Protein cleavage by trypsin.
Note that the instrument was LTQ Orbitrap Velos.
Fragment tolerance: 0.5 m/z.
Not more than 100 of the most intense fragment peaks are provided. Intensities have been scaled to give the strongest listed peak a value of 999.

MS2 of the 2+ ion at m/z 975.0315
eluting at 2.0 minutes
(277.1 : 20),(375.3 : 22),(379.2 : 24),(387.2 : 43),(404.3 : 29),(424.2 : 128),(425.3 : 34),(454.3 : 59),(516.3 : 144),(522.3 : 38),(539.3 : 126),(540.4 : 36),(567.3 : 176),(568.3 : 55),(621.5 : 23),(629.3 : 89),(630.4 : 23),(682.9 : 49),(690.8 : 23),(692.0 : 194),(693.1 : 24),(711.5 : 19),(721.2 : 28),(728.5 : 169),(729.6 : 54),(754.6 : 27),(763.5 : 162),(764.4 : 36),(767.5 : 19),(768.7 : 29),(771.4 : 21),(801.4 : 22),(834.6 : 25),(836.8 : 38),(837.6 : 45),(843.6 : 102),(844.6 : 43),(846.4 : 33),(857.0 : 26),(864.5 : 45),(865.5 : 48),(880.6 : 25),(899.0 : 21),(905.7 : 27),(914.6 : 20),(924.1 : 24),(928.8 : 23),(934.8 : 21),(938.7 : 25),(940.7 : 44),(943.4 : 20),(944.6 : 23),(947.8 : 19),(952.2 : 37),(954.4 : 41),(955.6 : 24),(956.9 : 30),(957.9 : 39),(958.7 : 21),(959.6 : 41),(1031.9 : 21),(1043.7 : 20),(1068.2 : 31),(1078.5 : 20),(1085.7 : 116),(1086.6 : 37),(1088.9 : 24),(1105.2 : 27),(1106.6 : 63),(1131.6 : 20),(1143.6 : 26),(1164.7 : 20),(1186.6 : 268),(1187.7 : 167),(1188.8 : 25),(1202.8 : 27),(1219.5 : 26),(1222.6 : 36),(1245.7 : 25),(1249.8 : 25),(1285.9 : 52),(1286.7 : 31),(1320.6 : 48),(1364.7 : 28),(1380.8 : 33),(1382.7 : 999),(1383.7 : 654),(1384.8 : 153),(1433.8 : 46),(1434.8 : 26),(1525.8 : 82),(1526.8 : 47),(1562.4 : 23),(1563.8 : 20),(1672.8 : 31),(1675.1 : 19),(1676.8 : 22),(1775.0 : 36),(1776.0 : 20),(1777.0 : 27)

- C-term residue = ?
  Arginine, symbol R.

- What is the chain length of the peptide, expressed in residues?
  16 residues.

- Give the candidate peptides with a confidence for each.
  LYFE[+14.0157]PVTLEDVLEIVR, 90%

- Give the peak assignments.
  277.1: b2; 387.2: y3; 424.2: b3; 425.3: b3 13C; 516.3: y4; 539.3: a4; 567.3: b4; 568.3: b4 13C; 629.3: y5; 630.4: y5 13C; 692.0: y12^2+; 711.5: y6-17; 728.5: y6; 729.6: y6 13C; 763.5: b6; 764.4: b6 13C; 843.6: y7; 844.6: y7 13C; 846.4: b7-18; 864.5: b7; 954.4: y8-18; 959.6: b8-18; 1085.7: y9; 1086.6: y9 13C; 1106.6: b9; 1186.6: y10; 1187.7: y10 13C; 1285.9: y11; 1286.7: y11 13C; 1320.6: b11; 1364.7: y12-18; 1382.7: y12; 1383.7: y12 13C; 1433.8: b12; 1434.8: b12 13C; 1525.8: y13; 1526.8: y13 13C; 1672.8: y14; 1775.0: b15; 1776.0: b15 13C

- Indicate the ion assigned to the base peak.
  At m/z 1382.7 the ion is y12, which denotes the last 12 residues (PVTLEDVLEIVR), charge 1+.

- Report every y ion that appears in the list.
  y3, y4, y5, y6, y7, y9, y10, y11, y12, y13 and y14.

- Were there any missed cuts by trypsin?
  No, none.